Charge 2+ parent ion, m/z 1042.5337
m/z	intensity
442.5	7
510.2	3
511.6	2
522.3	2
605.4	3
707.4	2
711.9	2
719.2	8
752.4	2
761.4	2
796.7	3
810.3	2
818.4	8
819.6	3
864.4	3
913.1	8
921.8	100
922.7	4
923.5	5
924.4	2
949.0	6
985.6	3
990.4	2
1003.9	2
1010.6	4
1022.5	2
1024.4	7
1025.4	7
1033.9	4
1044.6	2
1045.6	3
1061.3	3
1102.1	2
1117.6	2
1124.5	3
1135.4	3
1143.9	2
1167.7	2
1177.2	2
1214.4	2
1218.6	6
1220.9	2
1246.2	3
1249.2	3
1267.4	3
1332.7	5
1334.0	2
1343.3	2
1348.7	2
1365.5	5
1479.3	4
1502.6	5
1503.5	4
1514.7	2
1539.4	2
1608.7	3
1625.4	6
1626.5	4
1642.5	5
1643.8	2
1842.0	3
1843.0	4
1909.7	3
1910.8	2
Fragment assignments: y6 (719.2) | y7 (818.4) | y10 (1117.6) | y11 (1218.6) | y12 (1332.7) | y14 (1502.6) | y18 (1842.0) | y18^2+ (921.8) | b14 (1365.5) | b16 (1642.5) | b19 (1909.7) | y7 isotope (819.6) | y14 isotope (1503.5) | y18 isotope (1843.0) | b19 isotope (1910.8)
Best match: NQPGGQAVNTAEVVNYPGIR
P(correct): 99%
PTMs: none | Chemical formula: C89H142N28O30 | Matched intensity: 52% | Backbone bonds with an ion: 9 of 19 | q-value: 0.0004 | Protein's organism: Eubacterium maltosivorans | Observed mass: 2083.053 Da | Order taken from the database: N1-Q2, P3-Q6, A7-V8, A11-V13, N15-Y16, P17-I19

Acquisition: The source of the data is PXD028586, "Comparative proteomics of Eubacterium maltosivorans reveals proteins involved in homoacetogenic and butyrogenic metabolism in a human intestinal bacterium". The sample is from Eubacterium maltosivorans. Conditions of this sample: material: cells; time: late exponential phase. The digest was prepared with trypsin. MS/MS on LTQ Orbitrap, fragmentation by CID. Low-resolution MS/MS; allow 0.5 m/z on fragment masses.